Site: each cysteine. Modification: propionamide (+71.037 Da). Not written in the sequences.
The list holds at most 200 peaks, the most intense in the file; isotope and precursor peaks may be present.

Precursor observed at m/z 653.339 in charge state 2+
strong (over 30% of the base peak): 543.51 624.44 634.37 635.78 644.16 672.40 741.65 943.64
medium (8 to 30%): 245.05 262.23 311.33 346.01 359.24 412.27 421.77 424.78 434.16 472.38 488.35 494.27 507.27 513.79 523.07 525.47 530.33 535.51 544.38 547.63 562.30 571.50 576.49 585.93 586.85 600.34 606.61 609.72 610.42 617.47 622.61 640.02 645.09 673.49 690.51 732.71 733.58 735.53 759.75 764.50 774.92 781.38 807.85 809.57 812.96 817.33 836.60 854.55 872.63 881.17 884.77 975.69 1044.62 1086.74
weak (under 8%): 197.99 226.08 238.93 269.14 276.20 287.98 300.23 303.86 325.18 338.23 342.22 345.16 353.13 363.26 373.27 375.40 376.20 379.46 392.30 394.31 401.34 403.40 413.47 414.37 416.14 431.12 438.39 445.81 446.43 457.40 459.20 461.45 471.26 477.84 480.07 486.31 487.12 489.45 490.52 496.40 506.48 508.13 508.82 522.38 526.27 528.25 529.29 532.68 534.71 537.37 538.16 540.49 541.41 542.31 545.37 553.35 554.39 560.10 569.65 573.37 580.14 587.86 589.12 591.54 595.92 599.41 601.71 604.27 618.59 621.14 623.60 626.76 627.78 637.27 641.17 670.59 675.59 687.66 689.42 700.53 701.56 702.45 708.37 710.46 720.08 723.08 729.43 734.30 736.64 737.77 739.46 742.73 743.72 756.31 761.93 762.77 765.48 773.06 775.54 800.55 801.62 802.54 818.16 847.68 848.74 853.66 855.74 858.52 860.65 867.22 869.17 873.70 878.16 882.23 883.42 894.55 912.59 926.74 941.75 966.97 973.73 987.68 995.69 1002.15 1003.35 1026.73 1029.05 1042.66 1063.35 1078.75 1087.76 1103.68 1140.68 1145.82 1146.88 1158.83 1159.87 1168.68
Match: NPVTIFSLATNE
Conf.: 99%
Modified residues: none
Monoisotopic mass: 1304.6612 Da
Explained intensity: 21%
Protein: Single-stranded DNA-binding protein, mitochondrial (SSBP1, Q04837)
Protein positions: 52-63
Organism: Homo sapiens
Observed mass: 1304.663 Da
Order not fixed by the main ion series: N1-V3, S7-L8, N11-E12
Interpreted peaks: 262.23 = y2, 363.26 = y3, 434.16 = y4, 634.37 = y6, 781.38 = y7, 894.55 = y8, 311.33 = b3, 412.27 = b4, 525.47 = b5, 672.40 = b6, 872.63 = b8, 943.64 = b9, 1044.62 = b10, 530.33 = y5-NH3, 394.31 = b4-H2O, 507.27 = b5-H2O, 854.55 = b8-H2O, 1140.68 = b11-H2O, 644.16 = prec-H2O(2+), 508.13 = b5-H2O iso1, 673.49 = b6 iso1, 855.74 = b8-H2O iso1, 873.70 = b8 iso1

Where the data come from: The specimen is from Homo sapiens. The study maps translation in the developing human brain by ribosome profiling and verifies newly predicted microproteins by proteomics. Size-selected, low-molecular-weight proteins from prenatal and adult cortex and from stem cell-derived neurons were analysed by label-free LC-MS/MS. Conditions of this sample: material: neurons. Protein cleavage by trypsin. Data were collected with CID fragmentation on LTQ Orbitrap Velos. MS2 resolution: low (0.5 m/z tolerance).